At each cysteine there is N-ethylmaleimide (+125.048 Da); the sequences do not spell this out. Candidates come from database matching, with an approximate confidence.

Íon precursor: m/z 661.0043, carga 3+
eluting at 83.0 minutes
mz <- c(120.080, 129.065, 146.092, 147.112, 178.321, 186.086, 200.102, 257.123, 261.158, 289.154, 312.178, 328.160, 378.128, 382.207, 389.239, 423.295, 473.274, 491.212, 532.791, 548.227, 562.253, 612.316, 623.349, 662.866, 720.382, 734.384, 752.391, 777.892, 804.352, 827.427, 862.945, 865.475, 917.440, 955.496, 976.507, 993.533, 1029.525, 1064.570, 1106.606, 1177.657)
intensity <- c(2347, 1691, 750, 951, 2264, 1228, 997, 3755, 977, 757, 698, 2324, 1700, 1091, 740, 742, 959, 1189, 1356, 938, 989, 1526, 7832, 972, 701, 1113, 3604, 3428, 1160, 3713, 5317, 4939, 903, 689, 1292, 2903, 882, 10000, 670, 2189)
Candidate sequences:
* AGQAVDDFIAQLEPHLEK | firm, 99%
PTMs: none; Formula: C88H137N23O29; Theoretical neutral mass: 1979.9953 Da; Mass error: -2.1 ppm; Matched intensity: 85%; Backbone bonds with an ion: 14 of 17; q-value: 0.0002; Measured neutral mass: 1979.991 Da; Order taken from the database: A1-G2, P14-H15, L16-E17
Fragment ions: 147.112 is y1; 389.239 is y3; 623.349 is y5; 312.178 is y5^2; 752.391 is y6; 865.475 is y7; 993.533 is y8; 1064.570 is y9; 532.791 is y9^2; 1177.657 is y10; 662.866 is y11^2; 720.382 is y12^2; 777.892 is y13^2; 827.427 is y14^2; 862.945 is y15^2; 129.065 is b2; 257.123 is b3; 328.160 is b4; 804.352 is b8; 917.440 is b9; 734.384 is y6-H2O; 976.507 is y8-NH3; 186.086 is internal GQ; 200.102 is internal QA; 261.158 is internal FI; 378.128 is internal DDF; 491.212 is internal DDFI; 120.080 is F immonium

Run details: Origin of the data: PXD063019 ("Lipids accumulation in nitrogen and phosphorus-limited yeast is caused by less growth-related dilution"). The study covers Yarrowia lipolytica and Rhodotorula toruloides. Cleavage enzyme: trypsin. Acquired with HCD fragmentation.